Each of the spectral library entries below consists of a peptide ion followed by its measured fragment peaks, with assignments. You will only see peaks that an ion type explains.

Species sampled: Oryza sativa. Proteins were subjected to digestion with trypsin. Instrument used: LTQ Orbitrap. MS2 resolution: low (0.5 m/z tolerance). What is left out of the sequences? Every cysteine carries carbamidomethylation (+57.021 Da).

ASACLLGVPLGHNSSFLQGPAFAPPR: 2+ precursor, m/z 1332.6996
772.3; 54 <b8>
812.4; 116 <y8>
940.5; 33 <y9>
947.2; 152 <y18²⁺>
1025.2; 82 <y20²⁺>
1053.5; 43 <y10>
1081.5; 40 <y21²⁺>
1138.0; 22 <y22²⁺>
1176.4; 53 <b12>
1200.5; 30 <y11>
1287.4; 49 <y12>
1288.6; 13 <y12+i>
1290.4; 26 <b13>
1291.4; 14 <b13+i>
1374.4; 50 <y13>
1375.5; 20 <y13+i>
1488.7; 89 <y14>
1489.7; 40 <y14+i>
1611.6; 26 <b16>
1625.7; 46 <y15>
1626.7; 41 <y15+i>
1682.6; 99 <y16>
1724.7; 40 <b17>
1725.7; 16 <b17+i>
1852.8; 95 <b18>
1853.6; 25 <b18+i>
1874.8; 35 <y18-H2O>
1875.9; 120 <y18-NH3>
1877.0; 44 <y18-NH3+i>
1893.0; 1000 <y18>
1893.9; 623 <y18+i>
Estimated probability: 0.99

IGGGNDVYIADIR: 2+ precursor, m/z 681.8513
288.2; 579 <y2>
382.1; 28 <b5-NH3>
385.1; 30 <y3-H2O>
399.2; 30 <b5>
403.2; 130 <y3>
474.2; 284 <y4>
496.3; 125 <b6-H2O>
514.3; 91 <b6>
568.2; 93 <y10²⁺>
587.4; 289 <y5>
595.2; 97 <b7-H2O>
596.2; 218 <b7-NH3>
613.2; 122 <b7>
625.3; 115 <y12²⁺>
750.3; 1000 <y6>
751.4; 29 <y6+i>
758.3; 76 <b8-H2O>
759.2; 107 <b8-NH3>
776.1; 71 <b8>
849.5; 193 <y7>
861.4; 27 <a9>
871.2; 87 <b9-H2O>
889.2; 156 <b9>
942.5; 32 <b10-H2O>
960.2; 91 <b10>
964.4; 117 <y8>
1057.3; 59 <b11-H2O>
1075.3; 734 <b11>
1076.3; 38 <b11+i>
1078.5; 66 <y9>
1135.6; 32 <y10>
1192.4; 60 <y11>
1249.7; 45 <y12>
Estimated probability: 0.99

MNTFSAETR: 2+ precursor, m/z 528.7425
229.2; 62 <b2-NH3>
246.1; 188 <b2>
276.3; 82 <y2>
329.2; 26 <b3-H2O>
347.1; 100 <b3>
397.4; 438 <y7-H2O²⁺>
405.3; 70 <y3>
406.4; 20 <y3+i>
466.3; 31 <a4>
476.3; 170 <y4>
519.7; 1000 <precursor-H2O²⁺>
563.3; 361 <y5>
635.5; 29 <b6-NH3>
710.4; 245 <y6>
711.5; 59 <y6+i>
763.4; 49 <b7-H2O>
793.4; 233 <y7-H2O>
811.5; 348 <y7>
812.5; 66 <y7+i>
907.5; 48 <y8-H2O>
925.5; 63 <y8>
926.6; 27 <y8+i>
Estimated probability: 0.99

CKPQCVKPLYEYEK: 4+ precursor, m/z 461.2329
136.0; 129 <immonium Y>
147.1; 89 <y1>
220.3; 69 <y3²⁺>
289.2; 64 <b2>
337.6; 113 <b5²⁺>
366.1; 141 <y5²⁺>
371.4; 135 <b9³⁺>
425.6; 145 <b10³⁺>
439.1; 649 <y3>
440.3; 122 <y3+i>
518.8; 339 <y12³⁺>
535.5; 109 <y8²⁺>
556.4; 1000 <b9²⁺>
561.4; 120 <y13³⁺>
568.3; 659 <y4>
569.3; 164 <y4+i>
585.0; 170 <y9²⁺>
638.1; 434 <b10²⁺>
665.0; 586 <y10²⁺>
702.5; 340 <b11²⁺>
731.1; 184 <y5>
732.2; 73 <y5+i>
773.2; 118 <b6>
783.9; 79 <b12²⁺>
941.5; 98 <y7>
Estimated probability: 0.99